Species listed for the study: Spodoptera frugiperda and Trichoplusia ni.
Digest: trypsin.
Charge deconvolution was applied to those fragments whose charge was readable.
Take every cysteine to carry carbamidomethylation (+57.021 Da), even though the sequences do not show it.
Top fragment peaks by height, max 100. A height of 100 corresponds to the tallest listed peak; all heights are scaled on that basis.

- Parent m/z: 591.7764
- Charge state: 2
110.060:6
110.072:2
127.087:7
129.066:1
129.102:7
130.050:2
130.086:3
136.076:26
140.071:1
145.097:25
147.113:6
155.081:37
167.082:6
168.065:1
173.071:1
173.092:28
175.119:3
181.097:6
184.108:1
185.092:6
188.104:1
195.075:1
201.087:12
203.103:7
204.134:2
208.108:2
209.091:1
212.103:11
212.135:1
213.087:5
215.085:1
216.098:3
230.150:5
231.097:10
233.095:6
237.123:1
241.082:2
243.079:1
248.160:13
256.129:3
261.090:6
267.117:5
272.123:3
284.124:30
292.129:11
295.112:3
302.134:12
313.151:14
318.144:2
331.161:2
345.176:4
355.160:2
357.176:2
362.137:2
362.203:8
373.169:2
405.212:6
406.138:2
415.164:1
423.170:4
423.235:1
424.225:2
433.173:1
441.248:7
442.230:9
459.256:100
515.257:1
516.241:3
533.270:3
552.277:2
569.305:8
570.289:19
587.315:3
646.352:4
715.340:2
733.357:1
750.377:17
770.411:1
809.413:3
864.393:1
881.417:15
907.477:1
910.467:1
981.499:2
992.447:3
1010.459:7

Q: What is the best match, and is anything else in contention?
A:
1) ATEMYQPNTK 99%

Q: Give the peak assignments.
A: 459.256 -> y4; 155.081 -> b2-H2O; 284.124 -> b3-H2O; 173.092 -> b2; 136.076 -> imm(Y); 145.097 -> a2; 570.289 -> y5-NH3; 750.377 -> y6; 881.417 -> y7; 313.151 -> internal PNT; 248.160 -> y2; 302.134 -> b3; 292.129 -> internal YQ; 212.103 -> internal PN; 231.097 -> internal TE; 442.230 -> y4-NH3; 569.305 -> y5-H2O; 362.203 -> y3; 441.248 -> y4-H2O; 203.103 -> internal TE-CO; 1010.459 -> y8; 129.102 -> y1-H2O; 261.090 -> internal EM; 147.113 -> y1; 233.095 -> internal EM-CO; 230.150 -> y2-H2O; 213.087 -> internal TE-H2O; 267.117 -> internal MY-CO; 423.170 -> internal MYQ; 345.176 -> y3-NH3; 587.315 -> y5; 992.447 -> y8-H2O; 130.086 -> y1-NH3; 216.098 -> internal NT; 295.112 -> internal MY; 362.137 -> internal TEM; 864.393 -> y7-NH3; 243.079 -> internal EM-H2O; 733.357 -> y6-NH3; 415.164 -> b4-H2O; 433.173 -> b4; 184.108 -> internal PN-CO; 188.104 -> internal NT-CO

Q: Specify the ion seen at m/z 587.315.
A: The ion y5 gives the peak at m/z 587.315; it corresponds to the last 5 residues (QPNTK), charge 1+.

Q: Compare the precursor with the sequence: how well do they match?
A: Taking 591.7766 as the calculated m/z, the error equals -0.4 ppm.